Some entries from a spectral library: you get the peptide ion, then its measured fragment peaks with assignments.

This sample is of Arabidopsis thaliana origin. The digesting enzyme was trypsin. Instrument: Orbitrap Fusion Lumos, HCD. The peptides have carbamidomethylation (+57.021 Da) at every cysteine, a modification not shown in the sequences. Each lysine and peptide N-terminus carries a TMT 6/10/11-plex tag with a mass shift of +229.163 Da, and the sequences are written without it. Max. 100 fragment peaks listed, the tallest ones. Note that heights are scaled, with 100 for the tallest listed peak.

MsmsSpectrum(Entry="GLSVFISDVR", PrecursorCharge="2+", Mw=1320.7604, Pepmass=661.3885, data=[(274.187, 100, "y2"), (1048.588, 59, "b8"), (609.371, 47), (230.170, 33, "whole tag"), (733.444, 20, "b5"), (376.276, 18), (175.119, 17, "y1"), (1164.643, 17), (178.306, 16), (586.377, 16, "b4"), (773.426, 15), (178.316, 14), (487.308, 14, "b3"), (759.927, 13), (727.927, 13), (433.233, 12), (302.117, 11), (120.081, 9, "Imm-F"), (589.360, 9), (846.528, 9, "b6"), (1167.649, 9), (432.230, 9), (595.373, 9), (1163.642, 8), (747.392, 8), (777.459, 7), (159.092, 7), (686.408, 7), (922.501, 7, "y8"), (546.316, 7), (267.134, 6), (921.504, 6), (743.410, 6), (275.081, 6), (477.324, 6), (400.277, 6, "b2"), (603.403, 6), (244.093, 6), (608.871, 5), (1092.603, 5), (763.455, 5), (166.086, 5), (246.128, 5), (136.076, 5), (558.381, 5, "a4"), (401.185, 5), (200.092, 5), (287.192, 5, "b1"), (713.927, 5), (856.458, 4), (684.424, 4), (172.097, 4), (616.352, 4), (872.492, 4), (657.449, 4), (579.816, 4), (849.931, 4), (133.043, 4), (933.558, 4, "b7"), (1035.585, 4, "y9"), (274.122, 4), (1030.580, 4, "b8-18"), (345.160, 3), (274.170, 3), (659.456, 3), (257.161, 3, "y2-17"), (652.381, 3, "parent-18^2+"), (458.281, 3), (614.837, 3), (861.510, 3), (110.071, 3), (835.473, 3, "y7"), (388.164, 3), (216.098, 3), (443.180, 3), (373.191, 3), (447.312, 3), (707.889, 3), (158.092, 3, "y1-17"), (588.304, 3), (693.897, 3), (415.140, 3), (809.463, 3), (795.463, 3), (372.282, 3, "a2"), (285.120, 3), (226.082, 3), (473.327, 3), (643.336, 3), (329.134, 3), (834.471, 3), (563.345, 3), (736.399, 3, "y6"), (845.004, 3), (860.473, 2), (227.102, 2), (1195.895, 2), (132.077, 2), (886.413, 2), (842.965, 2)])
Conf.: near certain, 99%

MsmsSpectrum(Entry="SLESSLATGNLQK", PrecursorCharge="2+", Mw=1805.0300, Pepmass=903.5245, data=[(230.171, 100, "whole tag"), (802.445, 74), (894.467, 54), (881.980, 43), (376.278, 43, "y1"), (344.215, 37), (178.312, 37), (889.534, 36, "y6"), (881.478, 32), (1648.920, 32), (875.497, 31), (774.448, 28), (960.574, 27, "y7"), (148.644, 25), (559.332, 25, "b3"), (1247.720, 24, "y10"), (175.119, 23), (846.483, 23, "b6"), (788.488, 22, "y5"), (917.521, 21, "b7"), (457.300, 21), (317.204, 19, "b1"), (733.396, 19, "b5"), (1651.934, 19), (859.473, 18), (504.337, 17, "y2"), (1189.634, 16, "b10"), (1305.656, 16), (1073.657, 16, "y8"), (429.305, 16), (689.408, 16), (1331.638, 16), (1018.568, 15, "b8"), (1160.693, 15, "y9"), (148.654, 15), (430.288, 14, "b2"), (801.441, 14), (885.480, 13), (673.399, 12), (343.256, 12), (722.382, 12), (1302.715, 12, "b11"), (715.385, 11, "b5-18"), (1630.809, 11), (148.635, 11), (1647.910, 11), (646.365, 11, "b4"), (1576.890, 11), (148.662, 11), (531.337, 11, "a3"), (558.355, 10), (790.386, 10), (839.478, 10), (361.211, 10), (617.423, 10, "y3"), (136.076, 10), (508.283, 9), (315.260, 9), (1430.776, 8, "b12"), (872.969, 8), (888.517, 8), (298.141, 8), (1116.535, 8), (592.249, 8), (893.962, 8), (248.181, 8), (1489.860, 8, "y12"), (148.627, 7), (772.444, 7), (1348.661, 7), (557.353, 7), (672.395, 7), (873.460, 7), (442.325, 7), (618.370, 6, "a4"), (815.530, 6), (1376.764, 6, "y11"), (463.307, 6), (148.671, 6), (886.028, 6), (626.335, 6), (333.217, 6), (138.055, 6), (148.618, 6), (731.467, 6, "y4"), (402.293, 6, "a2"), (881.016, 6), (1631.860, 6), (1448.805, 5), (857.501, 5), (1418.742, 5), (614.443, 5), (188.160, 5), (886.470, 5), (872.008, 5), (772.371, 5), (818.490, 5, "a6"), (1017.540, 5), (858.464, 5), (148.610, 5)])
Conf.: near certain, 99%

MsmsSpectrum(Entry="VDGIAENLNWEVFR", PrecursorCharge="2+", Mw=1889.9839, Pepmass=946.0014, data=[(230.170, 100, "whole tag"), (444.266, 89, "b2"), (1448.734, 85, "y12 isotope"), (1447.732, 72, "y12"), (1734.865, 72), (1733.864, 61), (178.311, 58), (614.372, 42, "b4"), (175.119, 41, "y1"), (301.244, 39, "a1"), (1155.620, 38, "b9"), (501.288, 38, "b3"), (329.239, 36, "b1"), (928.495, 36, "b7"), (1277.626, 36, "y10"), (1563.760, 36, "y13 isotope"), (586.377, 33, "a4"), (1562.757, 33, "y13"), (814.451, 31, "b6"), (685.409, 29, "b5"), (1077.550, 28, "y8"), (421.257, 26, "y3"), (937.492, 24, "parent-17^2+"), (159.092, 20, "Imm-W"), (1732.864, 20), (1041.578, 19, "b8"), (1206.592, 17, "y9"), (1716.853, 17), (305.161, 14, "y2-17"), (489.361, 13), (1662.834, 11), (376.277, 11), (1471.737, 10, "b11 isotope"), (316.130, 10, "internal WE"), (322.188, 10, "y2"), (963.506, 10, "y7"), (833.393, 9, "y6-17"), (1307.681, 9), (936.993, 8, "parent-18^2+"), (1470.740, 8, "b11"), (910.518, 8), (737.384, 8), (850.423, 8, "y6"), (1060.522, 8, "y8-17"), (120.081, 8, "Imm-F"), (662.838, 8), (211.145, 7), (1094.604, 7), (736.379, 7, "y5"), (176.160, 7), (727.866, 7), (1661.819, 7), (550.300, 7, "y4"), (188.160, 7), (1341.697, 7, "b10"), (404.231, 7, "y3-17"), (430.172, 7, "internal NWE"), (1454.743, 7), (716.488, 6), (1013.585, 6, "a8"), (1090.630, 6), (588.430, 6), (372.282, 6), (713.365, 6), (1391.710, 6), (874.554, 6), (786.458, 6, "a6"), (228.134, 6, "internal NL"), (833.466, 6), (1390.694, 6), (1715.832, 6), (1430.710, 5, "y12-17"), (183.150, 5), (1545.745, 5, "y13-17"), (230.184, 5), (671.862, 5), (358.212, 5), (747.462, 5), (158.092, 5, "y1-17"), (1569.818, 5, "b12"), (301.129, 5, "internal NW"), (178.319, 5), (346.265, 5), (727.363, 4), (1342.683, 4), (1059.601, 4), (190.098, 4), (1138.600, 4, "b9-17"), (229.118, 4, "internal EV"), (671.358, 4), (192.760, 4), (832.951, 4), (326.172, 4), (226.119, 4), (201.087, 4, "internal AE"), (1315.915, 4), (704.410, 4), (464.752, 4), (569.800, 4), (1299.411, 3)])
Conf.: near certain, 99%

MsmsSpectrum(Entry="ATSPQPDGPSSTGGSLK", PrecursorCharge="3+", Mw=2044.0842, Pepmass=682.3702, data=[(714.400, 100, "b5"), (690.436, 56, "y5"), (489.288, 51, "b3"), (686.405, 35, "a5"), (376.276, 34, "y1"), (791.484, 25, "y6"), (633.415, 22, "y4"), (926.480, 21, "b7"), (230.170, 21, "whole tag"), (983.502, 19, "b8"), (178.309, 17), (878.517, 17, "y7"), (489.361, 17, "y2"), (270.109, 15, "internal PDG"), (576.393, 13, "y3"), (402.255, 12, "b2"), (842.496, 12), (471.278, 11, "b3-18"), (301.207, 10, "b1"), (603.367, 9), (965.549, 9, "y8"), (213.087, 8, "internal PD"), (321.156, 8), (1062.602, 7, "y9"), (185.092, 7, "internal SP"), (226.118, 7, "internal PQ"), (436.184, 7), (1207.652, 6), (1119.623, 6, "y10"), (666.858, 6, "y12^2+ isotope"), (461.293, 6, "a3"), (666.357, 5, "y12^2+"), (157.097, 5, "internal SP-28"), (454.194, 5, "internal PDGPS"), (1206.658, 5), (115.086, 4), (657.349, 4, "y12-18^2+"), (155.081, 4, "internal GP"), (531.803, 4, "y9^2+"), (224.103, 4, "internal GPS-18"), (1957.884, 4), (418.172, 4), (773.472, 4, "y6-18"), (242.113, 4, "internal GPS"), (167.081, 4, "internal SP-18"), (672.427, 3, "y5-18"), (1205.644, 3), (1331.700, 3, "y12"), (254.113, 3), (273.212, 3, "a1"), (929.526, 3), (713.397, 3), (523.216, 3), (302.187, 3), (505.205, 3), (1234.647, 3, "y11"), (339.129, 3), (714.325, 2), (524.341, 2), (408.188, 2), (966.465, 2), (606.253, 2), (568.328, 2, "b4-18"), (171.077, 2), (860.510, 2, "y7-18"), (367.161, 2, "internal PDGP"), (589.303, 2), (430.756, 2, "y7-18^2+"), (492.254, 2), (1957.590, 2), (311.135, 2), (909.458, 2, "b7-17"), (1958.163, 2), (1021.509, 2), (1959.074, 2), (236.103, 2), (917.491, 2), (689.374, 2), (975.535, 2), (676.432, 2), (575.291, 2), (706.398, 2), (495.221, 2, "internal PQPDG"), (412.185, 2), (293.125, 2), (624.261, 2), (556.331, 2), (343.255, 2), (824.489, 2), (214.118, 2), (230.183, 2), (284.669, 2), (714.347, 2), (390.178, 2), (488.287, 2), (447.315, 2), (634.362, 2), (176.159, 2), (1044.599, 2, "y9-18"), (373.149, 2)])
Conf.: near certain, 99%